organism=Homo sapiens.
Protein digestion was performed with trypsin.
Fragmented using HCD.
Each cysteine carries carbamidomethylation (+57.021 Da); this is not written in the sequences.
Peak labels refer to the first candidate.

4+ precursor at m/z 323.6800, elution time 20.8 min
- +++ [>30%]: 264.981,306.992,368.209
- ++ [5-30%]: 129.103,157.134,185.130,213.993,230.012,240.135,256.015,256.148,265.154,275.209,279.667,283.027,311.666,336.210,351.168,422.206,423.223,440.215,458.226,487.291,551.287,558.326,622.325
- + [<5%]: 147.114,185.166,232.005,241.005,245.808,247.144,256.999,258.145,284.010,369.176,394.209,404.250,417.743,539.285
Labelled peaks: 129.103 y1-H2O, 147.114 y1, 240.135 b2-H2O, 245.808 y6 3+, 258.145 b2, 275.209 y2, 279.667 y5-CH4SO 2+, 311.666 y5 2+, 336.210 y6-CH4SO 2+, 368.209 y6 2+, 369.176 b3-H2O, 404.250 y3, 417.743 y7 2+, 440.215 b4-H2O, 458.226 b4, 487.291 y4-CH4SO, 539.285 b5-H2O, 551.287 y4, 558.326 y5-CH4SO, 622.325 y5
Ranking:
  EKEAVLAM[+15.9949]EKK (99%)
Mods: oxidation on M8 | Mass error: +4.3 ppm | Matched intensity: 47% | Cleavages seen: 8 of 10 | Organism: Homo sapiens | Observed mass: 1290.691 Da | Residues the ladder does not order: E1-K2, E3-A4